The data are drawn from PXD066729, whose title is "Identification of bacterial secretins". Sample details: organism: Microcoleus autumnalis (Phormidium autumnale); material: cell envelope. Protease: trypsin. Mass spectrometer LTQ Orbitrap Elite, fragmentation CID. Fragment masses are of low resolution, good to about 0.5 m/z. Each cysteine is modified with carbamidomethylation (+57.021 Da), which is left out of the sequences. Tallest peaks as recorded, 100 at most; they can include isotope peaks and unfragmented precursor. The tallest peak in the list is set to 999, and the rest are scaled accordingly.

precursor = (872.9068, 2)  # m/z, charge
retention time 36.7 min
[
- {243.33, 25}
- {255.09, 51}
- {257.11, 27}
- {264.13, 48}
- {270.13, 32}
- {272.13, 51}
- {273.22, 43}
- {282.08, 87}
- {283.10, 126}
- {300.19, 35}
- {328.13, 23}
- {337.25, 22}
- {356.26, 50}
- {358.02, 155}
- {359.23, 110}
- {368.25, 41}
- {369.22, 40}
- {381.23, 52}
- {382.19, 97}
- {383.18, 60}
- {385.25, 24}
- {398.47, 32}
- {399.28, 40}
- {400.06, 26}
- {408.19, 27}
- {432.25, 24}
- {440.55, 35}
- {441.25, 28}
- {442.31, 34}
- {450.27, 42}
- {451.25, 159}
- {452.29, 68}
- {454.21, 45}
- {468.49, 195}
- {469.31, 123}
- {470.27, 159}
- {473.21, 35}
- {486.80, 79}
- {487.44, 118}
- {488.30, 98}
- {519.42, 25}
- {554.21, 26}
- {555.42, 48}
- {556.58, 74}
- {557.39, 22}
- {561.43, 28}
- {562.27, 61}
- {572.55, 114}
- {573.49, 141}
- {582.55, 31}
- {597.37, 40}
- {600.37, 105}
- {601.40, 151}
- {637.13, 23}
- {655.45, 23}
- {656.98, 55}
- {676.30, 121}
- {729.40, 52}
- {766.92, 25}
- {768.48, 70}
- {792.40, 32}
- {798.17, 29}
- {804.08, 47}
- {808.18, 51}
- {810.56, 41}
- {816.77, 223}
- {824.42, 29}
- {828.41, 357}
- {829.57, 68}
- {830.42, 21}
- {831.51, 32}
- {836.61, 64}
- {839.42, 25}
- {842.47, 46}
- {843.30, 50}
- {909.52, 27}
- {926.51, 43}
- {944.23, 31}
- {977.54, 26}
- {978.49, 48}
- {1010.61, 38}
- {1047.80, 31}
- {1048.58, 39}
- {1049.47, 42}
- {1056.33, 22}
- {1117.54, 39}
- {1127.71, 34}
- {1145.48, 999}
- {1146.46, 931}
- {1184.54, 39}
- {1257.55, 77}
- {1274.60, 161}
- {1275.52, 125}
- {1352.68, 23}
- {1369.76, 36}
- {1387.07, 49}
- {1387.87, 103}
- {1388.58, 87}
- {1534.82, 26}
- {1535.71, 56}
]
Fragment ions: 272.13 y2 +PR | 359.23 y3 +S | 561.43 y5 +SD | 676.30 y6 +D | 1145.48 y11 | 573.49 y11 2+ | 1274.60 y12 +E | 816.77 y15 2+ +PFL | 600.37 b5 | 768.48 b7 +PA | 1184.54 b11 | 1257.55 y12-NH3 | 926.51 a9 | 1275.52 y12 13C
Candidate: LPFLEPADADDSDSPR, 0.99
Mods: none
Chemical formula: C75H113N19O29
Explained intensity: 29%
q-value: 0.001
Protein: Bacterial surface antigen (D15) domain-containing protein (MXAN_1188, Q1DD26)
Residues: 359-374
Order taken from the database: P2-L4, P6-A7, D8-D10, S12-D13, P15-R16